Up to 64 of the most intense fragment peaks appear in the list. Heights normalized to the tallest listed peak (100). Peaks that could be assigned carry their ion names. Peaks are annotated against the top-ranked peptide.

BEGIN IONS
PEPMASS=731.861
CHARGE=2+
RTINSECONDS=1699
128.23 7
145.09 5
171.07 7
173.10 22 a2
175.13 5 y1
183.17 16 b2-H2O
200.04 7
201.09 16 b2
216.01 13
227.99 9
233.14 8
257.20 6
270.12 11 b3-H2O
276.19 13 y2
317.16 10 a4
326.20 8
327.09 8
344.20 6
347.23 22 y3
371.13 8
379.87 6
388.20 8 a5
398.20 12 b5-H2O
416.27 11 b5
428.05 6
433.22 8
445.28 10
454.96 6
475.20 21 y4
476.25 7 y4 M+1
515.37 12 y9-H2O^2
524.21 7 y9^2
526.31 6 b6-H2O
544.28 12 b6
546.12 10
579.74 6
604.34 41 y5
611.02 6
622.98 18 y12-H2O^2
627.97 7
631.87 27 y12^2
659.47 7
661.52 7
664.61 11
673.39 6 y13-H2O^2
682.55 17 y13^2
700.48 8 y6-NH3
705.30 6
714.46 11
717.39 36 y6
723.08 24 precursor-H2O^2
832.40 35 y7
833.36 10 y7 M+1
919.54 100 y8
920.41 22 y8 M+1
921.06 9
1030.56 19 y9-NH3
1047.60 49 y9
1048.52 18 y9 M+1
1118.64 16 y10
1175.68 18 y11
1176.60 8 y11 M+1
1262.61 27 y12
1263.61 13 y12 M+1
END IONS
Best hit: VTSGAQSDIEQATR 0.99
Theoretical neutral mass: 1461.7059 Da
Matched intensity: 78%
Bond coverage: 13 of 13
Protein match: ATP-dependent zinc metalloprotease FtsH (ftsH, A0A1S1P8X0)
Residues: 489-502
Observed mass: 1461.707 Da
Order not fixed by the main ion series: none

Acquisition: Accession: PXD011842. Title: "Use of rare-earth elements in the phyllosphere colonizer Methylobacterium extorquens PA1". Organism of origin: Methylorubrum extorquens PA1. The sample: strain: PA1; material: bacterial cells; setting: in planta (Arabidopsis thaliana phyllosphere). The protease here was trypsin. Peptides were fragmented with HCD and the spectra were recorded on Orbitrap Fusion. Fragments were measured at unit resolution, so match them within 0.5 m/z.